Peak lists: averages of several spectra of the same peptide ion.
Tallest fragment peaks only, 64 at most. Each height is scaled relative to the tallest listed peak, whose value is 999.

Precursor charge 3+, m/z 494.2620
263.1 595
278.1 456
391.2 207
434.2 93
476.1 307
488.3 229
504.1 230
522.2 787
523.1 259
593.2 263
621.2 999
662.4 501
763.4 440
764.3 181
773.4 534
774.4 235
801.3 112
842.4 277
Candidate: KDYDVPTAISLMK 0.99
Mods: none
Theoretical neutral mass: 1479.7643 Da
Backbone bonds with an ion: 6 of 12
Assigned peaks: 278.1 y2 | 391.2 y3 | 662.4 y6 | 763.4 y7 | 522.2 b4 | 621.2 b5 | 842.4 y8-H2O | 504.1 b4-H2O | 801.3 b7-H2O | 593.2 a5 or b11-H2O²⁺ | 488.3 precursor-H2O³⁺ | 523.1 b4 M+1 | 764.3 y7 M+1

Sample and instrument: This sample is of Zea mays origin. These are HCD spectra. The fragment scans are low resolution (about ±0.5 m/z).